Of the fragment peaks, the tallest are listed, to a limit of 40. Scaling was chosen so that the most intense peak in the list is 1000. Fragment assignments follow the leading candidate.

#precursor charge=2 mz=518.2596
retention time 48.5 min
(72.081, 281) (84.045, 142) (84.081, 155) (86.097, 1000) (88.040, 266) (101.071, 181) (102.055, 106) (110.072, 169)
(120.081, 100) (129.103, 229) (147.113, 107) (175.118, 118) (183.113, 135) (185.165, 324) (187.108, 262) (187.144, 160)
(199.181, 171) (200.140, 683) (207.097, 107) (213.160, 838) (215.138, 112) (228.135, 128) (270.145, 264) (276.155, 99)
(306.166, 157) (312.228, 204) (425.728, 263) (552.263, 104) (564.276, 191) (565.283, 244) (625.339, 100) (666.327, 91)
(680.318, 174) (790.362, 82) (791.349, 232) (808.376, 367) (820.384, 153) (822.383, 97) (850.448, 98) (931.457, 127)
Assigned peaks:
84.045: immonium E-H2O
84.081: immonium K-NH3
86.097: immonium L/I
101.071: immonium Q
102.055: immonium E
120.081: immonium F
129.103: y(1)-H2O
147.113: y(1)
200.140: a(2)
228.135: b(2)
276.155: y(2)
552.263: y(4)
680.318: y(5)
790.362: y(6)-H2O
791.349: y(6)-NH3
808.376: y(6)
Proposed peptide: NLQQFEEK, probability 99%
Modifications: none | Explained intensity: 44% | Cleavages seen: 5 of 7 | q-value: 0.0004 | Neutral mass: 1034.505 Da | Order taken from the database: N1-L2, F5-E6

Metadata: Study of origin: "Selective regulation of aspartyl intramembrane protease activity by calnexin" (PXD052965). The sample material stems from Mus musculus. The study characterises the in vivo interactome of the testis-specific intramembrane protease SPPL2c. SPPL2c complexes were immunoprecipitated with anti-SPPL2c beads from testis lysates of wild type and SPPL2c-deficient mice and analysed by label-free LC-MS/MS to find co-purified partners. Experimental condition: material: testis; treatment: immunoprecipitation with anti-SPPL2c beads; extract: 0.5% DDM lysate, on-bead tryptic digest. Cleaved with trypsin. The instrument in this experiment was Q Exactive HF.